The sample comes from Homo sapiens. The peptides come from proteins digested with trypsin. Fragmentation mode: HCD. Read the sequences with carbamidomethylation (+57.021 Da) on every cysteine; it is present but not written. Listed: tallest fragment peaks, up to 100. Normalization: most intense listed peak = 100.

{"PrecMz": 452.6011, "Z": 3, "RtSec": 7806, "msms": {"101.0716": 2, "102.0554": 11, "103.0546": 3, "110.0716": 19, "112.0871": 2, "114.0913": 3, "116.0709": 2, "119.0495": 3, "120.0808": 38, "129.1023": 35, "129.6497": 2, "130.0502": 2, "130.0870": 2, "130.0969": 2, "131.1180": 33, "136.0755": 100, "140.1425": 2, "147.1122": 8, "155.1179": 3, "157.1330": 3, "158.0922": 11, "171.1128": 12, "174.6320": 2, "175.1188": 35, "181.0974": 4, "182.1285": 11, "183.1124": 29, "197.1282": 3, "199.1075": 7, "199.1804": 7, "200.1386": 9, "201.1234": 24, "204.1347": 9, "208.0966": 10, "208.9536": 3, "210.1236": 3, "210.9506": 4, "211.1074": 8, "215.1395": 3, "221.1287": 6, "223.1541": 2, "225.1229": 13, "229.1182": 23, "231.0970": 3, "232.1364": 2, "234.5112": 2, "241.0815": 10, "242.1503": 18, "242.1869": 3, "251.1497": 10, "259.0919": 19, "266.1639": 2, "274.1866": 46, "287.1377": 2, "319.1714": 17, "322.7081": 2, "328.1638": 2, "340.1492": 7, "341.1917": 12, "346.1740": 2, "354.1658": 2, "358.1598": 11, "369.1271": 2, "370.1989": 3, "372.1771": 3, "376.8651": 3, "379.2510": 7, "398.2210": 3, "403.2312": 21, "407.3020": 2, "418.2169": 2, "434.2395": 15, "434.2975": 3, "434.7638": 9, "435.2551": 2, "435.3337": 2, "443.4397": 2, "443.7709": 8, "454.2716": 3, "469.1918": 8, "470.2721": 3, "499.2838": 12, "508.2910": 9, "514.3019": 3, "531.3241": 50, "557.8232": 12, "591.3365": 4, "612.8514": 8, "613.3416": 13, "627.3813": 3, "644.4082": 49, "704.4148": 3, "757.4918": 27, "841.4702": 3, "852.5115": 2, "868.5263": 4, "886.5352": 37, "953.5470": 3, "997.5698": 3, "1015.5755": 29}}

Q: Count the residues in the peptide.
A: Length: 11 residues.

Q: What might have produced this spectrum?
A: LQVEELLKEVR
Match probability: 99%

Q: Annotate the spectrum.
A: {"101.0716": "imm. Q", "102.0554": "imm. E", "112.0871": "imm. R-NH3", "158.0922": "y1-NH3", "175.1188": "y1", "201.1234": "int(VE-CO)", "211.1074": "int(VE-H2O)", "225.1229": "b2-NH3", "229.1182": "int(VE)", "231.0970": "int(EE-CO)", "241.0815": "int(EE-H2O)", "242.1503": "b2", "242.1869": "int(LK)", "259.0919": "int(EE)", "266.1639": "y4²⁺", "274.1866": "y2", "322.7081": "y5²⁺", "340.1492": "int(VEE-H2O)", "354.1658": "int(EEL-H2O)", "358.1598": "int(VEE)", "372.1771": "int(EEL)", "379.2510": "y6²⁺", "403.2312": "y3", "434.7638": "y7-H2O²⁺", "435.2551": "y7-NH3²⁺", "443.7709": "y7²⁺", "499.2838": "y8-H2O²⁺", "508.2910": "y8²⁺", "514.3019": "y4-NH3", "531.3241": "y4", "557.8232": "y9²⁺", "591.3365": "b10²⁺", "612.8514": "y10-H2O²⁺", "613.3416": "y10-NH3²⁺", "627.3813": "y5-NH3", "644.4082": "y5", "757.4918": "y6", "868.5263": "y7-H2O", "886.5352": "y7", "997.5698": "y8-H2O", "1015.5755": "y8"}

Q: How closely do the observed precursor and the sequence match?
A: Error -0.4 ppm vs. calculated m/z 452.6013.